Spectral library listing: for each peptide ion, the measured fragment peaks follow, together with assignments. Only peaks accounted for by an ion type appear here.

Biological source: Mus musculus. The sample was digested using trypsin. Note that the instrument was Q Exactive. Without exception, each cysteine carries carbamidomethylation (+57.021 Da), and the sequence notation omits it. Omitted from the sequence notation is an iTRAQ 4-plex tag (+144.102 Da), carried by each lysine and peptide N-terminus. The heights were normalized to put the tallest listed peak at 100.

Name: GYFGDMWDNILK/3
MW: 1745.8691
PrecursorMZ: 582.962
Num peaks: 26
104.0530 5 imm. M
120.0810 15 imm. F
136.0760 4 imm. Y
145.1080 8 whole tag
159.0920 62 imm. W
202.1300 5 b_1
230.0770 7 internal DN
291.2150 47 y_1
302.1130 4 internal WD
337.1990 6 a_2
365.1940 13 b_2
404.2990 69 y_2
484.2680 8 a_3
512.2620 12 b_3
517.3830 9 y_3
569.2840 9 b_4
614.4000 5 y_4-NH3
631.4270 11 y_4
684.3110 100 b_5
729.4270 7 y_5-NH3
746.4540 10 y_5
787.3580 7 a_6
815.3520 26 b_6
915.5050 2 y_6-NH3
1116.4570 9 b_8
1230.5010 6 b_9
Match confidence: 99%

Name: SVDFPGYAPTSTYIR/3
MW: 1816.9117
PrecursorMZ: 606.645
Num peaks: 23
120.0810 12 imm. F
136.0760 100 imm. Y
145.1080 20 whole tag
171.1130 9 internal PT-CO
175.1190 19 y_1
199.1080 6 internal PT
232.1410 5 b_1
331.2100 6 b_2
419.2260 11 y_7(2+)
446.2370 67 b_3
451.2650 5 y_3
552.3130 7 y_4
565.3100 12 a_4
593.3050 62 b_4
639.3460 28 y_5
690.3590 5 b_5
740.3940 33 y_6
747.3800 68 b_6
819.4380 12 y_7-H2O
837.4470 93 y_7
882.4480 10 a_7
908.4840 13 y_8
910.4400 6 b_7
Match confidence: 99%

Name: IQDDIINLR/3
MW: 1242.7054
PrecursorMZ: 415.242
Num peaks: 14
145.1080 49 whole tag
158.0930 16 y_1-NH3
175.1190 60 y_1
230.1990 12 a_1
258.1930 27 b_1
271.1760 16 y_2-NH3
288.2030 12 y_2
384.2350 6 y_3-H2O
385.2190 18 y_3-NH3
386.2520 12 b_2
402.2460 77 y_3
501.2790 34 b_3
515.3290 67 y_4
616.3060 100 b_4
Match confidence: 99%

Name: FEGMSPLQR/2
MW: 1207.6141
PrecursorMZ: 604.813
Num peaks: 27
101.0710 8 imm. Q
120.0810 11 imm. F
145.1080 80 whole tag
158.0920 21 y_1-NH3
175.1190 100 y_1
183.1490 11 internal PL-CO
211.1440 9 internal PL
264.1830 21 a_1
286.1510 19 y_2-NH3
292.1780 35 b_1
339.2030 15 internal PLQ
393.2250 7 a_2
421.2190 10 b_2
478.2420 28 b_3
496.2880 30 y_4-NH3
513.3150 26 y_4
581.2880 12 a_4
583.3190 8 y_5-NH3
600.3460 26 y_5
609.2830 18 b_4
678.3040 28 b_5-H2O
696.3150 34 b_5
731.3830 14 y_6
788.4080 80 y_7
899.4420 12 y_8-H2O
906.4510 7 b_7
917.4510 82 y_8
Match confidence: 99%